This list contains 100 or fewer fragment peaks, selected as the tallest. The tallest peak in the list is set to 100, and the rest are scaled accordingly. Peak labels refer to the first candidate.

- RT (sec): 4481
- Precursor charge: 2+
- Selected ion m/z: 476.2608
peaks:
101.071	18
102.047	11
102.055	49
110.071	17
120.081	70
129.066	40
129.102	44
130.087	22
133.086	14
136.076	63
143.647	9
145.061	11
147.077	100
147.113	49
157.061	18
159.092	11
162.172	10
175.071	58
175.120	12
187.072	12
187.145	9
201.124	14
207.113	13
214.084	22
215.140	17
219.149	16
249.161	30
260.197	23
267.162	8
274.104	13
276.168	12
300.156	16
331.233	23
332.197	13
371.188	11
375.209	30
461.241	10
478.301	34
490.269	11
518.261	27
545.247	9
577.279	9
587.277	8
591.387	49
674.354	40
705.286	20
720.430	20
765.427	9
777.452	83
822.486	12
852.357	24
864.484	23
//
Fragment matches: 147.077 a2, 777.452 y7, 120.081 immonium F, 175.071 b2, 147.113 y1, 102.055 immonium E, 591.387 y5, 129.102 y1-H2O, 478.301 y4, 331.233 y3, 260.197 y2, 864.484 y8, 214.084 b3-H2O, 130.087 y1-NH3, 720.430 y6, 157.061 b2-H2O, 300.156 int GEL, 332.197 int LFA, 274.104 int SGE, 187.072 int GE, 145.061 int SG, 461.241 int ELFA
Sequence: SSGELFAIK
Posterior probability: 0.99
Mods: none; Monoisotopic mass: 950.5073 Da; Precursor error: -0.3 ppm; Bonds covered: 8 of 8; Protein match: Serine/threonine-protein kinase N1 (Pkn1, P70268); Precursor neutral mass: 950.507 Da; Stretches of unproven order: none

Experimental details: Sample from Mus musculus. Digestion enzyme: trypsin. Instrument: Orbitrap Exploris 480 (fragmentation by HCD).